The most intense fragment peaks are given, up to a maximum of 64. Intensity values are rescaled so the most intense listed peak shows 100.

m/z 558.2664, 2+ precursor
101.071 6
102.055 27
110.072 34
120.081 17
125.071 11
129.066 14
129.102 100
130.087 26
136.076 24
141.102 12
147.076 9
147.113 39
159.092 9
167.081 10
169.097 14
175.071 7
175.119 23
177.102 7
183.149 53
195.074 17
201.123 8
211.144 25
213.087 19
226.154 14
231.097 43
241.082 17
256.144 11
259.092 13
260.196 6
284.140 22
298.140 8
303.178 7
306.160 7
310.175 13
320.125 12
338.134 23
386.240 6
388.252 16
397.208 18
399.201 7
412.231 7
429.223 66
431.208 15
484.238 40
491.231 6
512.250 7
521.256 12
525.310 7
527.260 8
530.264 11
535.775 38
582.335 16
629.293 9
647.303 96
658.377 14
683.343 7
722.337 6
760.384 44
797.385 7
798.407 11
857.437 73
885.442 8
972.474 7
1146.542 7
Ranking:
- EEPLYSSYK - 99%
PTMs: none
Calculated monoisotopic mass: 1114.5183 Da
Mass error: -0.0 ppm
Intensity explained: 60%
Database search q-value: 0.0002
From protein: Anoctamin-10 (Ano10, Q8BH79)
Residues: 301-309
Species: Mus musculus
Neutral mass: 1114.518 Da
What each peak is:
y1	147.113
y2	310.175
y3	397.208
y4	484.238
y5	647.303
y6	760.384
y7	857.437
y7^2	429.223
b2	259.092
y1-H2O	129.102
y1-NH3	130.087
y5-H2O	629.293
b2-H2O	241.082
b3-H2O	338.134
a1	102.055
a2	231.097
internal SS-CO	147.076
internal SS	175.071
internal PL-CO	183.149
internal PL	211.144
immonium Y	136.076
Probably mixed in: KPWFVKPAESSSSSEGHGALK (4+, m/z 558.04): b2 226.154, y2 260.196, y4 388.252, b3 412.231, y5 525.310, y6 582.335, y8 798.407, y9 885.442, y10 972.474, y12 1146.542

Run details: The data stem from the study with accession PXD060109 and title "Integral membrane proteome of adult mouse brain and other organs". Material from Mus musculus was analysed. Experimental condition: genotype: wild type; material: intestine; extract: integral membrane fraction (carbonate-extracted); time: adult. Peptides were generated by digestion with trypsin.